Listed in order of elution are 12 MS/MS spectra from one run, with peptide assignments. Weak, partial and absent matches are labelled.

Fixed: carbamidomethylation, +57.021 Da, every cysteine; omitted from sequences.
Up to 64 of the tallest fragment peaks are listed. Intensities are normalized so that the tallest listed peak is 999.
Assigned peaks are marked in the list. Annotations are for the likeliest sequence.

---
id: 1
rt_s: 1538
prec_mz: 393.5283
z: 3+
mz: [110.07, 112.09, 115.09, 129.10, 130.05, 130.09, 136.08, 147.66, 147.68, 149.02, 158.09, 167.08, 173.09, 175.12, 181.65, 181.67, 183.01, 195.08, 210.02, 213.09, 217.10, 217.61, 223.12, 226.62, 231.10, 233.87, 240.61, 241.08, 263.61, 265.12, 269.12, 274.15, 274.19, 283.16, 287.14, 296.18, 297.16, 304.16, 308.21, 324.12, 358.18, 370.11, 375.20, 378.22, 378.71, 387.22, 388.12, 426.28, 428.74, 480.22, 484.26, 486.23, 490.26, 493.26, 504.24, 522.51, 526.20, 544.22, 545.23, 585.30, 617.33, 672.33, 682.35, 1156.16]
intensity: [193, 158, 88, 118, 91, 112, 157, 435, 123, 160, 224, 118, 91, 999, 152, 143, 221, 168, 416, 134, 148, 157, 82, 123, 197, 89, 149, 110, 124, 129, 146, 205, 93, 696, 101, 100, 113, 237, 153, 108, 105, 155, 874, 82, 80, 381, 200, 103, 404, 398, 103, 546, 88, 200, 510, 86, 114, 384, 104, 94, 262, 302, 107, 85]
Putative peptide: unidentified

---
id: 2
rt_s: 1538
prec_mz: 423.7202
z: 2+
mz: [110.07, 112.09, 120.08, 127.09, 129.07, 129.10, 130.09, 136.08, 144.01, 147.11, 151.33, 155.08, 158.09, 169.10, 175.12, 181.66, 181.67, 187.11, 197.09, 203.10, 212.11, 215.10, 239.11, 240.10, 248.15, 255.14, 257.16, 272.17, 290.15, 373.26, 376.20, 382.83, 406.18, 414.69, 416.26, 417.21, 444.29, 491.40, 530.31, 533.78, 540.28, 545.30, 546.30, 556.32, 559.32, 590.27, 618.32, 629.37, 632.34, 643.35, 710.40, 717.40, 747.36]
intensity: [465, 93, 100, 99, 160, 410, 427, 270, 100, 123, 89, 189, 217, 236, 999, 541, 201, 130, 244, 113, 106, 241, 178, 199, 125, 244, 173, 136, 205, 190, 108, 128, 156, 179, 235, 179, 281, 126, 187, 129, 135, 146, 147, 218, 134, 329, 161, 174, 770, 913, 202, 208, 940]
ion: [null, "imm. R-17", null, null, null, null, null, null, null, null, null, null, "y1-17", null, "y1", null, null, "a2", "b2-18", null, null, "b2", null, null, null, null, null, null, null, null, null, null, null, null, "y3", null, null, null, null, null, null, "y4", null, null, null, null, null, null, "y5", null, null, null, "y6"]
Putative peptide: VDSEQIR 0.90

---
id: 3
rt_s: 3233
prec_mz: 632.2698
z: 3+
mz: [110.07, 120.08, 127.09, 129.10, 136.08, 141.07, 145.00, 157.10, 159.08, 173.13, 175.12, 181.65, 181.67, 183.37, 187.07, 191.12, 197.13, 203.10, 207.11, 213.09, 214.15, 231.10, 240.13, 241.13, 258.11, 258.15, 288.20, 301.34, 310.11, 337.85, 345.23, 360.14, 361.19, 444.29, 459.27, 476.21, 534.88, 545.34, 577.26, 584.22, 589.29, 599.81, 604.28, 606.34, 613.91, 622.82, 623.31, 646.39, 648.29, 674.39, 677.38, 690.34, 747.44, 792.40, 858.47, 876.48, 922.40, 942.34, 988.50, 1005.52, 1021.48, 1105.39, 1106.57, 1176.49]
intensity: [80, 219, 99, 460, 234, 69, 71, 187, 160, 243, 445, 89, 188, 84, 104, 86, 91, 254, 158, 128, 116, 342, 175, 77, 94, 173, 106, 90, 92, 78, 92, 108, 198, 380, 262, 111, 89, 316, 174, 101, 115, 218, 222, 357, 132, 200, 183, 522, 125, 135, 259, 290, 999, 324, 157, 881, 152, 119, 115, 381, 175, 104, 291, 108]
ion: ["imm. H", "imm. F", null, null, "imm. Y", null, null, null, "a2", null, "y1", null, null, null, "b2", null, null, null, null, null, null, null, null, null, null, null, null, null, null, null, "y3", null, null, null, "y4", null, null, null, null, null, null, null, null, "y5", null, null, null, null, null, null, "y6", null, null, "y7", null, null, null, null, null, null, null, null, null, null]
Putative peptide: DADGHYSNDQDAFNAVR 0.90
Likely interfering peptide: GVTEETTTGVLR (2+), giving b2 157.10; b3 258.15; y2 288.20; y4 444.29; y5 545.34; y6 646.39; y7 747.44; y8 876.48; y9 1005.52

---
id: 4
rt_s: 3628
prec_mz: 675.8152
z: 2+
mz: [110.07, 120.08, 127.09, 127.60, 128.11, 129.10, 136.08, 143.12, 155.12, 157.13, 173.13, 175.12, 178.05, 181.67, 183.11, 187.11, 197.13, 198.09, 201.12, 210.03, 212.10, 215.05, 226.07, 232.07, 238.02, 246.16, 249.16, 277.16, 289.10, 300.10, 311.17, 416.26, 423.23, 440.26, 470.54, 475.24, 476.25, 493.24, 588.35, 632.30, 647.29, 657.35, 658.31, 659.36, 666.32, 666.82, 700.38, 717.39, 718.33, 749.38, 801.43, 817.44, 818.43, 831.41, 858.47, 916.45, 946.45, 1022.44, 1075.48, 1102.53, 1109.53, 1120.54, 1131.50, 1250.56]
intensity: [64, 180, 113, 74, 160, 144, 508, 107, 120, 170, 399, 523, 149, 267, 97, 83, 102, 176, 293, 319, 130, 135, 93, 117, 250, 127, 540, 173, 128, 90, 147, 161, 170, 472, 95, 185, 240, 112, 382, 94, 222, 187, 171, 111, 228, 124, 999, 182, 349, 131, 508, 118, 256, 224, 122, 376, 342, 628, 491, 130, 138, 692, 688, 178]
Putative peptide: no reliable match
A peptide near this m/z would explain some peaks: ACGFDTPYPPAR (2+), giving y1 175.12; b2 232.07; y2 246.16; b3 289.10; y4 440.26; y6 700.38; y7 801.43; y8 916.45; y10 1120.54

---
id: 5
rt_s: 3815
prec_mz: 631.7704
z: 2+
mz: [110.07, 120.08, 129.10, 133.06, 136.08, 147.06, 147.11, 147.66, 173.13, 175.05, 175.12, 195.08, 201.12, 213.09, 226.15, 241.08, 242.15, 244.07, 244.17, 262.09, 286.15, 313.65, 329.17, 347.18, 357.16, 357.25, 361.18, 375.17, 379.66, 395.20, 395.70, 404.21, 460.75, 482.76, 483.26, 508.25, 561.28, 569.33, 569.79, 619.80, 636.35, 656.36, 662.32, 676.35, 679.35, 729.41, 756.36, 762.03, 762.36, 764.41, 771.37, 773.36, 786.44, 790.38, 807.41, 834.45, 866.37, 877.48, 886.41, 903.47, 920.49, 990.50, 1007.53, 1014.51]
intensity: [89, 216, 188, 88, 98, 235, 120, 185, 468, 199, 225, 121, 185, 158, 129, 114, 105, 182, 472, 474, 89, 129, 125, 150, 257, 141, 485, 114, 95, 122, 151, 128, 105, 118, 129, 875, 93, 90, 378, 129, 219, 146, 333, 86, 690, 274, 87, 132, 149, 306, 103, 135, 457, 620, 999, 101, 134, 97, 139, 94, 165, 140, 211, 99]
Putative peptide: no reliable match

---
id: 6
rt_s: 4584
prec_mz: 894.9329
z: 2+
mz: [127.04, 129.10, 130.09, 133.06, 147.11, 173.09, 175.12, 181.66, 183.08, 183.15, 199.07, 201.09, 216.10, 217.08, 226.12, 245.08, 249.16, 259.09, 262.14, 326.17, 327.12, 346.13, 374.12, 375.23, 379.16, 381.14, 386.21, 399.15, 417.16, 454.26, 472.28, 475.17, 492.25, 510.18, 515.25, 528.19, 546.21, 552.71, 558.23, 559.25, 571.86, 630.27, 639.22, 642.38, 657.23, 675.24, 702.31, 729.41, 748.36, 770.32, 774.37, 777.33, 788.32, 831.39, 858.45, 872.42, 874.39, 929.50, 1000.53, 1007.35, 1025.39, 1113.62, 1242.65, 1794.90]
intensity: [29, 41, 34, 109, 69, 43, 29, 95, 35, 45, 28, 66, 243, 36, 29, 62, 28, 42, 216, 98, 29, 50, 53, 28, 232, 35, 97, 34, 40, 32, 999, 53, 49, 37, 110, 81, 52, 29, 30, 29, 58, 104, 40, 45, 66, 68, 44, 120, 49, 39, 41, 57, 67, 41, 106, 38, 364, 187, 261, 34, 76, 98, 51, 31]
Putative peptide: unidentified

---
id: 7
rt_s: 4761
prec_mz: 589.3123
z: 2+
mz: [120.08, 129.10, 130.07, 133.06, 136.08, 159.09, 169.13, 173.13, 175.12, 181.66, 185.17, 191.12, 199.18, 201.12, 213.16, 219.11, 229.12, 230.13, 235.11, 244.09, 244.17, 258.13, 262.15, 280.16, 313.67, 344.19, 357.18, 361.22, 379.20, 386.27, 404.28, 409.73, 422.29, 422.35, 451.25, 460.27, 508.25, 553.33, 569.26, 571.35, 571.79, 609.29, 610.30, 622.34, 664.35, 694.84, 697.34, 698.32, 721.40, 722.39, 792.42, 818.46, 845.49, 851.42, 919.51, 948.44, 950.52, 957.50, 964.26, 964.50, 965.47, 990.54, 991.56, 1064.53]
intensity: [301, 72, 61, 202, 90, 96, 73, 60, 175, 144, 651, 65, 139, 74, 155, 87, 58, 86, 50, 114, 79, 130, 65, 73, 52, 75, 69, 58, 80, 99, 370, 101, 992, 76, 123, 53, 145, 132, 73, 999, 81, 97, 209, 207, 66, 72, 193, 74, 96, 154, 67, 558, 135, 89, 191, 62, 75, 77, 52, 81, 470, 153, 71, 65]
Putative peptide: no peptide assigned

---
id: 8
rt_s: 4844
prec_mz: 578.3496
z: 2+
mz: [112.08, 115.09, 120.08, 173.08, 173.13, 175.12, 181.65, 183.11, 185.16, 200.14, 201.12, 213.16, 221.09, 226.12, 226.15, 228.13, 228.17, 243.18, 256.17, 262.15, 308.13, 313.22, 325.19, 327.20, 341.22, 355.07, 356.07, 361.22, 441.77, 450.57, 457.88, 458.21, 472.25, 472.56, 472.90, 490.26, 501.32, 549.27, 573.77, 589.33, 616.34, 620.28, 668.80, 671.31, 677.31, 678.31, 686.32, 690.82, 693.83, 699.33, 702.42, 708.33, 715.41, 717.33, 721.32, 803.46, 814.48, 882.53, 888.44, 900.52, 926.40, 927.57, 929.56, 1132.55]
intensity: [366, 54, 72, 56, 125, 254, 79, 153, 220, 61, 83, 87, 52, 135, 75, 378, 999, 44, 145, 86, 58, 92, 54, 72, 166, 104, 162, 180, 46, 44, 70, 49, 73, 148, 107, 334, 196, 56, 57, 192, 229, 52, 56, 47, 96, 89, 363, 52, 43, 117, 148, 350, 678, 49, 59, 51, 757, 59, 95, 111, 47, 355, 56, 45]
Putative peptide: unidentified
A peptide near this m/z would explain some peaks: GAVIVVDNVIR (2+), giving y1 175.12; b3 228.13; b4 341.22; y4 501.32; y5 616.34; y6 715.41; y7 814.48; y8 927.57

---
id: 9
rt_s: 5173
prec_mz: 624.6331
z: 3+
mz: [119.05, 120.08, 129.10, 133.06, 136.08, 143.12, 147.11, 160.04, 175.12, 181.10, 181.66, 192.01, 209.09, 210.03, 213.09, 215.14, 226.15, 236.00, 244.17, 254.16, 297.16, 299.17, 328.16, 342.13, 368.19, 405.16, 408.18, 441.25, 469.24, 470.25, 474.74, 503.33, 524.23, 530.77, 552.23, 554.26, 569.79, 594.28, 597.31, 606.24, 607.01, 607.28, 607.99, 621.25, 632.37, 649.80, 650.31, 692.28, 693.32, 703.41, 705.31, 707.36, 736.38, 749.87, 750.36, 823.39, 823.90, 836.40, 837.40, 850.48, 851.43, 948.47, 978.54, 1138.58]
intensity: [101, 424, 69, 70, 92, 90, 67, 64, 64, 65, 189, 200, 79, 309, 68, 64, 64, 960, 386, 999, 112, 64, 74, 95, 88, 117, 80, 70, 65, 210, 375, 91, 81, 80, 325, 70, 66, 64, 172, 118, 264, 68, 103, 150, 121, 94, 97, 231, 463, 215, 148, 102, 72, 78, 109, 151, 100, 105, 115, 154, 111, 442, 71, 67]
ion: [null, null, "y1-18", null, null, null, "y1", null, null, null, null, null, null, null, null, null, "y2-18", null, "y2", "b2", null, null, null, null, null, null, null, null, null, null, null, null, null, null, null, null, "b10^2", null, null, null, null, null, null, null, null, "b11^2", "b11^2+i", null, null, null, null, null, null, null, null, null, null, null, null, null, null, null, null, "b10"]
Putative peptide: RPCRM[+15.9949]PVAPGCGSWPK 0.40

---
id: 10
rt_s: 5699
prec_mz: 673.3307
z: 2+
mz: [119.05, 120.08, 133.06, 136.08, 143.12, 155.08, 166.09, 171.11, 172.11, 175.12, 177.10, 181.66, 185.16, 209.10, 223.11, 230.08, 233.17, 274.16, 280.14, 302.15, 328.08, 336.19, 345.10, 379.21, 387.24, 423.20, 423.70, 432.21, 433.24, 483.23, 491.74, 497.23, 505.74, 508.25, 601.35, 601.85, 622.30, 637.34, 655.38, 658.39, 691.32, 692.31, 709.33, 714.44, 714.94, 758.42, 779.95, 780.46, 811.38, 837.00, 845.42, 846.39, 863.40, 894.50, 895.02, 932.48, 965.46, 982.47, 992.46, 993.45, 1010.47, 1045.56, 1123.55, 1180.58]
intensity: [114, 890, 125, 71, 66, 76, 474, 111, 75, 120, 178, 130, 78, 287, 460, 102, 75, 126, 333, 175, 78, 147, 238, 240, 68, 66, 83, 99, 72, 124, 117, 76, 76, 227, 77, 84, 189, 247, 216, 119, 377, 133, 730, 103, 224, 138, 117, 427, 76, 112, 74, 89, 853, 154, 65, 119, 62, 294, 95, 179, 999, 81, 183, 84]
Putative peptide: unknown

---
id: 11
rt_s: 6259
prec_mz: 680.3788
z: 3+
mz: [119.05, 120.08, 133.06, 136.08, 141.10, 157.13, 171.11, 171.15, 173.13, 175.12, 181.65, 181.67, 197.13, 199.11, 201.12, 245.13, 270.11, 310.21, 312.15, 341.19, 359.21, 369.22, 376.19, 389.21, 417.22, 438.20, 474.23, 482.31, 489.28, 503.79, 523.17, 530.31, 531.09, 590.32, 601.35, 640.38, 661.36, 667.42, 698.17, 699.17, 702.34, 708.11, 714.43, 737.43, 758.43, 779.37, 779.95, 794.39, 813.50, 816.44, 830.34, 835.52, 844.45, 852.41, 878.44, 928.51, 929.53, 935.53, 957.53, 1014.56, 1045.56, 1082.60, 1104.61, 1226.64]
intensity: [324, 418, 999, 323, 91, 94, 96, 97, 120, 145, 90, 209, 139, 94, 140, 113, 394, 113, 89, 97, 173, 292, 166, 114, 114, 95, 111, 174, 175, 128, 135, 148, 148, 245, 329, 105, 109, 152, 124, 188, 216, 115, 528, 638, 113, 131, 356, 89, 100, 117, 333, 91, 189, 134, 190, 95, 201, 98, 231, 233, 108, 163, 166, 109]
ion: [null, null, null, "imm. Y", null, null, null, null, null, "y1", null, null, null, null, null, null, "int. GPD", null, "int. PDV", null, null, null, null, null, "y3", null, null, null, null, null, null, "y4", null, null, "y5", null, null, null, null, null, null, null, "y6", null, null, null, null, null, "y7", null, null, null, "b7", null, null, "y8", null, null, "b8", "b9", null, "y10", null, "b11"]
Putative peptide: RPWLAGYLGPDVLALNQR 0.99

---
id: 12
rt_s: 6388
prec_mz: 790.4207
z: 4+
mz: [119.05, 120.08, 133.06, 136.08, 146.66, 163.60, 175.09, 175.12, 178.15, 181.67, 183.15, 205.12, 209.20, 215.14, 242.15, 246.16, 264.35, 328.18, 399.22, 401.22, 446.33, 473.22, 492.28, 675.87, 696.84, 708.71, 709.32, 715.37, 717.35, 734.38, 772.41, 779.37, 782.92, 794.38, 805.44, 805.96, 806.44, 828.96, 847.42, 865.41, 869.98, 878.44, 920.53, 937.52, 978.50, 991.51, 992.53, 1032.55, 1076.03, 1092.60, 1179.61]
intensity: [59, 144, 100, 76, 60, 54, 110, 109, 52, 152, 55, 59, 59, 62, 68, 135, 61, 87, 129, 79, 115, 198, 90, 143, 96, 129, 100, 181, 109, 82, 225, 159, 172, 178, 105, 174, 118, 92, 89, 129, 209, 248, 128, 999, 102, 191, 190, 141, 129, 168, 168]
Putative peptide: none found

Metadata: Sample from Mycobacterium tuberculosis H37Rv. Proteins were cut into peptides with trypsin. MS used: Orbitrap Eclipse.